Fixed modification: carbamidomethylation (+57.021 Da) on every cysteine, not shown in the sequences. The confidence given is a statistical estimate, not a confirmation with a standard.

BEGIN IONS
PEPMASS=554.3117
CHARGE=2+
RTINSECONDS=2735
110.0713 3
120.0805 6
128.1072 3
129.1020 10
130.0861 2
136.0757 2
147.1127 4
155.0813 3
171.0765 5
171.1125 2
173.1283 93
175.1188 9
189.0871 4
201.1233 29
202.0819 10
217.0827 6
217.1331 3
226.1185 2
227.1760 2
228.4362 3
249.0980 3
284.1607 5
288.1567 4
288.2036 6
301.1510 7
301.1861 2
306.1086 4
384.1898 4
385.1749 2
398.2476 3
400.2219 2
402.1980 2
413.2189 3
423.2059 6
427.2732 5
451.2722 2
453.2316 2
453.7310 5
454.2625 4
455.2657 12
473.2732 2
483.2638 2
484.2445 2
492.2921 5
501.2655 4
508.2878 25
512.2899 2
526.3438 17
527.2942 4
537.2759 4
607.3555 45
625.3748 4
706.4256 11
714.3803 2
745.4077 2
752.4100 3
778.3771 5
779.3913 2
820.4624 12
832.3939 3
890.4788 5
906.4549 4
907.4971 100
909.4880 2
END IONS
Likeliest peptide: TVSNVVGYLR 99%
Modifications: none
Chemical formula: C49H82N14O15
Calculated monoisotopic mass: 1106.6084 Da
Intensity explained: 69%
Protein match: N-acetylated alpha-linked acidic dipeptidase-like 2 (Naaladl2, A0A8I6ACN8)
Precursor neutral mass: 1106.609 Da
Order taken from the database: T1-V2
Fragment matches: {"y1": 175.1188, "y2": 288.2036, "y3": 451.2722, "y4": 508.2878, "y5": 607.3555, "y6": 706.4256, "y7": 820.4624, "y8": 907.4971, "b2": 201.1233, "b3": 288.1567, "b4": 402.1980, "b5": 501.2655, "y8-NH3": 890.4788, "b4-H2O": 384.1898, "b4-NH3": 385.1749, "b5-NH3": 484.2445, "a2": 173.1283, "a5": 473.2732, "int. SN": 202.0819, "int. VSN": 301.1510, "int. VSNV": 400.2219, "imm(Y)": 136.0757}

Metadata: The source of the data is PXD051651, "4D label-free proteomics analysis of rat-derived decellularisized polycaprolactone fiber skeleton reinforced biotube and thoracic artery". Species sampled: Rattus norvegicus. Sample conditions: material: decellularized polycaprolactone fiber reinforced biotube. Enzymatic digestion was performed using trypsin. Fragment spectra were generated by HCD and measured on Orbitrap Fusion.